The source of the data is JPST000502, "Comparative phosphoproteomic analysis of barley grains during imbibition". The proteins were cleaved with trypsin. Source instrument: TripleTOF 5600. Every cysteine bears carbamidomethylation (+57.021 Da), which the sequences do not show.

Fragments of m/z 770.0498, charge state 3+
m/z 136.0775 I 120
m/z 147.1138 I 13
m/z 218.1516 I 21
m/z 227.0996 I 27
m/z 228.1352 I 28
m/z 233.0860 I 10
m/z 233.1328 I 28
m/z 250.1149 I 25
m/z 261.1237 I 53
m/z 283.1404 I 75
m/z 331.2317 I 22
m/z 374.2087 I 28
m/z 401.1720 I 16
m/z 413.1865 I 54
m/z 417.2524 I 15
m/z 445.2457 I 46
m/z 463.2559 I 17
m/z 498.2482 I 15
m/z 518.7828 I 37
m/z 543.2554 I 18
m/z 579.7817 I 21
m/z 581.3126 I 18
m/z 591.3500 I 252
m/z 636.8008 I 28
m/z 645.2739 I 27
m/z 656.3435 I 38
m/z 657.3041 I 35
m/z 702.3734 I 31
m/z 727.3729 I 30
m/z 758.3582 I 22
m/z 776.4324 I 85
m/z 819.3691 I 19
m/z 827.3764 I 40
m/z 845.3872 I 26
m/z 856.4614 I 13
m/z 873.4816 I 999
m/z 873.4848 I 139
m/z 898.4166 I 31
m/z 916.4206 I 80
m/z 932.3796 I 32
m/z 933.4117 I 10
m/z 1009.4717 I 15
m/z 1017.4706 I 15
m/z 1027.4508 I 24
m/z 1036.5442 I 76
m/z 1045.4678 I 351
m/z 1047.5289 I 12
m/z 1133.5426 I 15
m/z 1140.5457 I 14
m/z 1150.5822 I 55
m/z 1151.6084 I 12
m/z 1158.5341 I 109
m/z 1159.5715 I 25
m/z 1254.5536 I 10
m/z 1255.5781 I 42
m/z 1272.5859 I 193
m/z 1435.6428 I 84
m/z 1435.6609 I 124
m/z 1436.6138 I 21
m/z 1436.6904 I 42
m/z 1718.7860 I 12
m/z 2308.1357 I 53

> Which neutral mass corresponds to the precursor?
Taking the proton mass 1.00728 off the m/z and then multiplying by 3 gives 2307.128 Da.

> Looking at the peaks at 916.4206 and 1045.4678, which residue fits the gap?
The gap equals 129.0472 and corresponds to glutamate (E), which has a residue mass of 129.0426.

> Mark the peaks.
y1 = 147.1138; y2 = 218.1516; y3 = 331.2317; y5 = 591.3500; y7 = 776.4324; y8 = 873.4816; y9 = 1036.5442; y9^2 = 518.7828; y10 = 1150.5822; b5 = 657.3041; b6 = 758.3582; b7 = 845.3872; b8 = 916.4206; b9 = 1045.4678; b10 = 1158.5341; b11 = 1272.5859; b12 = 1435.6609; y6-NH3 = 702.3734; y8-NH3 = 856.4614; y10-NH3 = 1133.5426; b7-H2O = 827.3764; b8-H2O = 898.4166; b9-H2O = 1027.4508; b10-H2O = 1140.5457; b11-NH3 = 1255.5781; a9 = 1017.4706; precursor = 2308.1357; int(LN) = 228.1352; int(YP) = 261.1237; int(PGQ) = 283.1404; int(PYL) = 374.2087; int(PYLA) = 445.2457; int(PGQPY) = 543.2554; int(PEWMT) = 645.2739; int(PGQPYL) = 656.3435; imm(Y) = 136.0775

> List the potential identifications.
LPEWMTSAELNYPGQPYLAK
Confidence: good
Other possibilities: -

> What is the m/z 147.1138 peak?
The ion y1 accounts for m/z 147.1138: the last residue (K), charge 1+.

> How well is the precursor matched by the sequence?
Theory gives m/z 770.0488; the error is then +1.3 ppm.

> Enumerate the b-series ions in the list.
b5, b6, b7, b8, b9, b10, b11 and b12.